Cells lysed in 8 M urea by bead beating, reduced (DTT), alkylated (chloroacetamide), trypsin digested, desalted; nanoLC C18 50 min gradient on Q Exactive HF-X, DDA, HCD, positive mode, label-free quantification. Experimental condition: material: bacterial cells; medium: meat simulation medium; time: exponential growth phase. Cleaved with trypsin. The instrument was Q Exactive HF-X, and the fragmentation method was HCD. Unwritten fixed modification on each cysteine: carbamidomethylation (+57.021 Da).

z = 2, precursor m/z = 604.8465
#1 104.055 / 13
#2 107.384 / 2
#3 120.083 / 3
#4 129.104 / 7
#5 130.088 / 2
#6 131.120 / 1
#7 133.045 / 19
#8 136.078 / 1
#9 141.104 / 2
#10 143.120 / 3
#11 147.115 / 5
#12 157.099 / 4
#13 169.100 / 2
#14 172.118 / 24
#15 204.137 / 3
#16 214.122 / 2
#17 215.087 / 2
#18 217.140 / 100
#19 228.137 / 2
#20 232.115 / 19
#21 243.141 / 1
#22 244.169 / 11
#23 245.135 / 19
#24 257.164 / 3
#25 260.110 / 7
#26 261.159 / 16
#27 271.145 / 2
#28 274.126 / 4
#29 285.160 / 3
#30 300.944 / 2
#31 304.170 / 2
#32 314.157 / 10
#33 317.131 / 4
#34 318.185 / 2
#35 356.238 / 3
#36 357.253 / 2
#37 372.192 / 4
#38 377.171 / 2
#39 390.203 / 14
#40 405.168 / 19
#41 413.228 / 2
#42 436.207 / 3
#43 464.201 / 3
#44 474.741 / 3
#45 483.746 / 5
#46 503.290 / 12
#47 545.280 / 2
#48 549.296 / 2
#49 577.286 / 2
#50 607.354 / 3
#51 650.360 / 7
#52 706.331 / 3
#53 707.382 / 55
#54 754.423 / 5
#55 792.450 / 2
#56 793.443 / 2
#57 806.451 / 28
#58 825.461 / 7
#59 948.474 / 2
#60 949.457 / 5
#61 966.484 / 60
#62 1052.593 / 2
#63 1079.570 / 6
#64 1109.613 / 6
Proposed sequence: VGGGLAFSYLPK (good, 90%)
Mods: none
Elemental formula: C58H89N13O15
Theoretical neutral mass: 1207.6601 Da
Share of listed intensity explained: 13%
Backbone bonds with an ion: 10 of 11
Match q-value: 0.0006
Peptide ends: one end was not made by the enzyme
Order not shown by the fragments: S8-Y9
Assignments: 120.08 F immonium | 129.10 a2 | 130.09 y1-17 | 136.08 Y immonium | 147.12 y1 | 157.10 b2 | 214.12 b3 | 244.17 y2 | 271.15 b4 | 357.25 y3 | 503.29 y4-17 | 607.35 y5 | 754.42 y6 | 825.46 y7 | 1052.59 y10 | 1109.61 y11